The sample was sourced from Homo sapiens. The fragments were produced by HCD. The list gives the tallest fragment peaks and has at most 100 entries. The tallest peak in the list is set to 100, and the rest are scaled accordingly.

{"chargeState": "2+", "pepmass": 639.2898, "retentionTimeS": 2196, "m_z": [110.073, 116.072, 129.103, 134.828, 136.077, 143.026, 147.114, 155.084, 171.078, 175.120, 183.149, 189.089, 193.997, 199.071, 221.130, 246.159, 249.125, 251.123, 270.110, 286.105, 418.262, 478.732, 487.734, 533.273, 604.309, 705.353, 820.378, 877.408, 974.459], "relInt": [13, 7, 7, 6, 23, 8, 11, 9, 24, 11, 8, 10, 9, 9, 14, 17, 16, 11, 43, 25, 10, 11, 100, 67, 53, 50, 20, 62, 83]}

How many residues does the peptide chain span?
Length: 13 residues.

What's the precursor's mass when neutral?
1276.565 Da, found by subtracting 1.00728 from the m/z and multiplying the difference by 2.

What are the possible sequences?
{"STDPGDTASAEAR": 0.99}

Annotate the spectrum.
155.084  internal PG
171.078  b2-H2O
175.120  y1
189.089  b2
246.159  y2
270.110  internal DPG
286.105  b3-H2O
478.732  y10-H2O++
487.734  y10++
533.273  y5
604.309  y6
705.353  y7
820.378  y8
877.408  y9
974.459  y10

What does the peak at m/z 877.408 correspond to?
The peak at m/z 877.408 is assigned to y9, which represents the last 9 residues (GDTASAEAR), charge 1+.

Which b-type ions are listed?
b2.